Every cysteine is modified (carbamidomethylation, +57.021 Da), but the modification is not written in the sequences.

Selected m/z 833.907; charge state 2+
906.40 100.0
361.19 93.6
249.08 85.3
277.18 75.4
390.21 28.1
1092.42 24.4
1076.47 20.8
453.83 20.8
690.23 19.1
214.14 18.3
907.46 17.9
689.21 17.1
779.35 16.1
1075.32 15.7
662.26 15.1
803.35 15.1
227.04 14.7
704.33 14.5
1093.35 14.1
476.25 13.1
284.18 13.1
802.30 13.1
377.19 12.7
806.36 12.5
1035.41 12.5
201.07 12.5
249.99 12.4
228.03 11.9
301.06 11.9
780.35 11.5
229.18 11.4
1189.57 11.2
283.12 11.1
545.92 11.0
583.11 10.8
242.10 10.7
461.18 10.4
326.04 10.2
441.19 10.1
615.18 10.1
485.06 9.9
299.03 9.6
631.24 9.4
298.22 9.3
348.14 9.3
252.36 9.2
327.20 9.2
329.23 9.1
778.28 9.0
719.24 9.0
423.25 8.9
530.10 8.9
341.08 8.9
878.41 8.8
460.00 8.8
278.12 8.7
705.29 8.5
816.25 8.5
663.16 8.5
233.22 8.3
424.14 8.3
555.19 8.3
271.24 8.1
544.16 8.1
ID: YILANGEPFWDWR
ID confidence: secure, 99%
Modified residues: none | Elemental formula: C81H107N19O20 | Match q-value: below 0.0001 | Order not fixed by the main ion series: Y1-I2, P8-F9, W12-R13
Annotation:
906.40 100.0 y6
361.19 93.6 y2
249.08 85.3 a2
277.18 75.4 b2
390.21 28.1 b3
1092.42 24.4 y8
1076.47 20.8 ?
453.83 20.8 y6(2+)
690.23 19.1 ?
214.14 18.3 ?
907.46 17.9 y6 iso1
689.21 17.1 ?
779.35 16.1 ?
1075.32 15.7 ?
662.26 15.1 y4
803.35 15.1 ?
227.04 14.7 ?
704.33 14.5 ?
1093.35 14.1 y8 iso1
476.25 13.1 y3
284.18 13.1 ?
802.30 13.1 ?
377.19 12.7 ?
806.36 12.5 ?
1035.41 12.5 y7
201.07 12.5 ?
249.99 12.4 ?
228.03 11.9 ?
301.06 11.9 ?
780.35 11.5 ?
229.18 11.4 ?
1189.57 11.2 ?
283.12 11.1 ?
545.92 11.0 ?
583.11 10.8 ?
242.10 10.7 ?
461.18 10.4 b4
326.04 10.2 ?
441.19 10.1 ?
615.18 10.1 ?
485.06 9.9 ?
299.03 9.6 ?
631.24 9.4 ?
298.22 9.3 ?
348.14 9.3 ?
252.36 9.2 ?
327.20 9.2 ?
329.23 9.1 ?
778.28 9.0 ?
719.24 9.0 ?
423.25 8.9 ?
530.10 8.9 ?
341.08 8.9 ?
878.41 8.8 ?
460.00 8.8 ?
278.12 8.7 ?
705.29 8.5 ?
816.25 8.5 ?
663.16 8.5 y4 iso1
233.22 8.3 ?
424.14 8.3 ?
555.19 8.3 ?
271.24 8.1 ?
544.16 8.1 ?

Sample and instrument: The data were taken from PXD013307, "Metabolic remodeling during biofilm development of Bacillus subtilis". Origin (species): Bacillus subtilis subsp. subtilis NCIB 3610 = ATCC 6051 = DSM 10. Conditions of this sample: strain: NCIB 3610; material: pellicle biofilm cells; time: 28 h. Peptides were produced with trypsin as the protease. Fragment ions were generated by HCD. MS2 resolution: low (0.5 m/z tolerance).